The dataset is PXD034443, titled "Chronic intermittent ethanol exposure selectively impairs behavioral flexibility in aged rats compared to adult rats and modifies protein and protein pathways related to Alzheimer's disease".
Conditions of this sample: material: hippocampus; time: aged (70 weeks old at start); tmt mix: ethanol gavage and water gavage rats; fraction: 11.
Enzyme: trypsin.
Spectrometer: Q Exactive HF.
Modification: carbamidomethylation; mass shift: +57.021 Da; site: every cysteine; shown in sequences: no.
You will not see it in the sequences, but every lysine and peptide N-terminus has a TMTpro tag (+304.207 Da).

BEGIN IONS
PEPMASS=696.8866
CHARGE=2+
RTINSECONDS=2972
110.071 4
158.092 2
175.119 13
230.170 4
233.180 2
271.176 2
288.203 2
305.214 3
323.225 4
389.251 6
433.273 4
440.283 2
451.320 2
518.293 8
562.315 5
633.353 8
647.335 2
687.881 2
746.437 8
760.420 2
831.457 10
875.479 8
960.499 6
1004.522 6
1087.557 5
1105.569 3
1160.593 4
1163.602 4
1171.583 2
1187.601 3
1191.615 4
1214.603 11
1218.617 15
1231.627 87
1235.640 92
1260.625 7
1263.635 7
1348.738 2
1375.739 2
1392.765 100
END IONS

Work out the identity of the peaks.
| m/z | ion |
|---|---|
| 158.092 | y1-NH3+ |
| 175.119 | y1+ |
| 271.176 | y2-NH3+ |
| 288.203 | y2+ |
| 305.214 | cleaved tag |
| 389.251 | y3+ |
| 433.273 | b1+ |
| 518.293 | y4+ |
| 562.315 | b2+ |
| 633.353 | b3+ |
| 647.335 | y5+ |
| 687.881 | prec-H2O++ |
| 746.437 | b4+ |
| 760.420 | y6+ |
| 831.457 | y7+ |
| 875.479 | b5+ |
| 960.499 | y8+ |
| 1004.522 | b6+ |
| 1087.557 | b7-H2O+ |
| 1105.569 | b7+ |
| 1392.765 | prec+ |

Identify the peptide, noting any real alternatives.
- QEALEETLR	near certain, 99%

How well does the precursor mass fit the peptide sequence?
Error +0.4 ppm vs. calculated m/z 696.8863.

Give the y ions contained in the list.
y1, y2, y3, y4, y5, y6, y7 and y8.